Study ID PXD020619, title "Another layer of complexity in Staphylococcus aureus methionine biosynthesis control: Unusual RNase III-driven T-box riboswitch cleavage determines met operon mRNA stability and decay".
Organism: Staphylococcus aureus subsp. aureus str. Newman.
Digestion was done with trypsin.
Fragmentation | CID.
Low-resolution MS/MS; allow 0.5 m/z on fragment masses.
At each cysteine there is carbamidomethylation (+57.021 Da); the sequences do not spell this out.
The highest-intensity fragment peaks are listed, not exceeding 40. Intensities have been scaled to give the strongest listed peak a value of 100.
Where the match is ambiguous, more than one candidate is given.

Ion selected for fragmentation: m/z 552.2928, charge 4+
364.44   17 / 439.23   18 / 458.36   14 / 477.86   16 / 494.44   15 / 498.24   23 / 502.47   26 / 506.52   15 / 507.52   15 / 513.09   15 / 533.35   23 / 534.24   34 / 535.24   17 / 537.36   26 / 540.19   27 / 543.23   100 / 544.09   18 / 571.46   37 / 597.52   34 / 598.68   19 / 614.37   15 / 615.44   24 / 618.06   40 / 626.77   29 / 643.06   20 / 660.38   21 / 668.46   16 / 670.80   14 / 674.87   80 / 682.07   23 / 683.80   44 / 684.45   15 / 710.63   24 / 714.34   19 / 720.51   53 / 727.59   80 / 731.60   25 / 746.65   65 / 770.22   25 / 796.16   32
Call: HFAEELLNGYK(+8)EVATNAGVK(+8) (prob. 0.99)
Precursor error: +0.9 ppm | Backbone bonds with an ion: 7 of 19 | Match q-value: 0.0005 | Protein's organism: Staphylococcus aureus | Measured neutral mass: 2205.142 Da | Stretches of unproven order: H1-E5, Y10-E12, T15-K20
Ion assignments: 477.86 (b8(2+)), 506.52 (b9(2+)), 597.52 (y6), 614.37 (b5), 618.06 (y17(3+) or y12-H2O(2+)), 668.46 (y7), 683.80 (y13(2+)), 720.51 (b12(2+)), 770.22 (b13(2+))